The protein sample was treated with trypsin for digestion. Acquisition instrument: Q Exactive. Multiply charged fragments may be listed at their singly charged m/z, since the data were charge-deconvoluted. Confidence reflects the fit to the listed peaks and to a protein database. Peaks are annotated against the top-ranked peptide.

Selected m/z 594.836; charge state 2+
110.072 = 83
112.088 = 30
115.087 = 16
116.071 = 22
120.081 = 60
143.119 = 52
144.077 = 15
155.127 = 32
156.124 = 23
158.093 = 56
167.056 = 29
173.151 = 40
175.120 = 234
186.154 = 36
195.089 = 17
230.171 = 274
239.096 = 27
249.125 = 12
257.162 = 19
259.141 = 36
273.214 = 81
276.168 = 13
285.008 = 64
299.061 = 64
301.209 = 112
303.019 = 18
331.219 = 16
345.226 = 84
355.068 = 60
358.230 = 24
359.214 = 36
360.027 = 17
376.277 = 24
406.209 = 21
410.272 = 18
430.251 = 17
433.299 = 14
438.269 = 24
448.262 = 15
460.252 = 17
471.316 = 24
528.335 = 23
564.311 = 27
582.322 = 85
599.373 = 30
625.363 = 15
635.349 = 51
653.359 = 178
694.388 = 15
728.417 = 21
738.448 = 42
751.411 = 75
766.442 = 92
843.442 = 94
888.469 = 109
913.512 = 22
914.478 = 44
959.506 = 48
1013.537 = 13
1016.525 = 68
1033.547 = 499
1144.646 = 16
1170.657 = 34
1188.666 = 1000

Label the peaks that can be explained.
{"imm(H)": 110.072, "imm(R-NH3)": 112.088, "imm(F)": 120.081, "y1-NH3+": 158.093, "y1+": 175.120, "tag ion": 230.171, "y2-NH3+": 259.141, "a1+": 273.214, "y2+": 276.168, "b1+": 301.209, "y3-NH3+": 406.209, "a2+": 410.272, "b2+": 438.269, "b4-H2O+": 564.311, "b4+": 582.322, "a5+": 625.363, "b5-H2O+": 635.349, "b5+": 653.359, "y6+": 694.388, "a6+": 738.448, "y7+": 751.411, "b6+": 766.442, "y8+": 888.469, "b7+": 913.512, "precursor+": 1188.666}

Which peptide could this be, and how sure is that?
[TMT6plex]-AHGSALFTR (99%)

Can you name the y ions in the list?
y1, y2, y6, y7 and y8.

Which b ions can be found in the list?
b1, b2, b4, b5, b6 and b7.

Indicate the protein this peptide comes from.
Polyribonucleotide nucleotidyltransferase (pnp, Q0KCT4), residues 339 to 347.